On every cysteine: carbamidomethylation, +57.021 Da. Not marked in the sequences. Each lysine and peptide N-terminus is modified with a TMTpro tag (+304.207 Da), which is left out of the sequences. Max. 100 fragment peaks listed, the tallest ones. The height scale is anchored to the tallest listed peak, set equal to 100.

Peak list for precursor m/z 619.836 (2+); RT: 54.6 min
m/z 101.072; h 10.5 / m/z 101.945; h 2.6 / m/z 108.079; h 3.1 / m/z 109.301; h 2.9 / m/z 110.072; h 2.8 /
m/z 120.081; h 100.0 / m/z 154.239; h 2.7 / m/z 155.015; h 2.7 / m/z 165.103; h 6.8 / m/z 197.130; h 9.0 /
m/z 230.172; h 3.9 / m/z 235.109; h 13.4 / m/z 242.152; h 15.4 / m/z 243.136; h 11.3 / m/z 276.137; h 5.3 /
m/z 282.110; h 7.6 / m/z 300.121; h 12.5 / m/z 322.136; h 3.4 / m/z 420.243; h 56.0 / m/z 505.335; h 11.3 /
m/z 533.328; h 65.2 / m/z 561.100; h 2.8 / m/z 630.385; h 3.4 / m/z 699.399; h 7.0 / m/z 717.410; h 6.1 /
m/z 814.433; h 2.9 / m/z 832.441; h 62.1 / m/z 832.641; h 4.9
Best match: DLPSDFQL
Estimated confidence: 0.95
Elemental formula: C50[13C]7H88N10[15N]2O18
Matched intensity: 86%
Bonds covered: 5 of 7
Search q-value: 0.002
Taxon: Mus musculus
Marked peaks:
- Q immonium, 101.072
- F immonium, 120.081
- y2-H2O, 242.152
- y2-NH3, 243.136
- int. FQ, 276.137
- int. PSD-H2O, 282.110
- int. PSD, 300.121
- b1, 420.243
- a2, 505.335
- b2, 533.328
- b3, 630.385
- b4-H2O, 699.399
- b4, 717.410
- b5-H2O, 814.433
- b5, 832.441

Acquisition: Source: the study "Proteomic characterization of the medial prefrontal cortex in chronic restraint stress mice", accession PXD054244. The analysed material came from Mus musculus. Conditions of this sample: material: medial prefrontal cortex. Digestion enzyme: trypsin. Instrument: Orbitrap Fusion Lumos.